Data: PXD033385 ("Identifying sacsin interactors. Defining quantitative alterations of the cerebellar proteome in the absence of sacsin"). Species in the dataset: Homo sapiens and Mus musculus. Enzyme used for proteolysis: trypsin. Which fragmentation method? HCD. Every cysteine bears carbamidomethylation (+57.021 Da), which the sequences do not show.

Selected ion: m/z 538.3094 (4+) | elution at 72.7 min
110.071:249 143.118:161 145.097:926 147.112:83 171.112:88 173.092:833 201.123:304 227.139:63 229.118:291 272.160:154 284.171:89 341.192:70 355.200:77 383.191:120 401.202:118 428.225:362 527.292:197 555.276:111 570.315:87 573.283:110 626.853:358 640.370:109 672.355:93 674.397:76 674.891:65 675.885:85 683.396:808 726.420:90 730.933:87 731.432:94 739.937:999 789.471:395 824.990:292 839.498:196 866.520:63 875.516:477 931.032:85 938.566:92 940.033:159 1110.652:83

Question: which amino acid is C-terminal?
K, that is, lysine.

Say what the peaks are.
147.112 y1 +K; 284.171 y2 +H; 341.192 y3 +G; 428.225 y4 +S; 527.292 y5 +V; 640.370 y6 +I; 570.315 y10²⁺; 626.853 y11²⁺ +L; 683.396 y12²⁺ +L; 739.937 y13²⁺ +L; 789.471 y14²⁺ +V; 824.990 y15²⁺ +A; 875.516 y16²⁺ +T; 940.033 y17²⁺ +E; 173.092 b2 +TA; 272.160 b3 +V; 401.202 b4 +E; 573.283 b6 +TA; 672.355 b7 +V; 730.933 y13-H2O²⁺; 931.032 y17-H2O²⁺; 383.191 b4-H2O; 555.276 b6-H2O; 145.097 a2; 143.118 internal AV-CO; 171.112 internal AV; 201.123 internal VE-CO; 229.118 internal VE; 110.071 imm. H; 731.432 y13-H2O²⁺+i

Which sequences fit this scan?
TAVETAVLLLRIDDIVSGHK
Match confidence: 0.99

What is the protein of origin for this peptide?
T-complex protein 1 subunit gamma (CCT3, P49368, Homo sapiens), residues 508 to 527 (other genes whose proteins hold it: 1).

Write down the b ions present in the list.
b2, b3, b4, b6 and b7.

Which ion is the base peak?
The signal at m/z 739.937 corresponds to y13²⁺, namely the last 13 residues (LLLRIDDIVSGHK), charge 2+.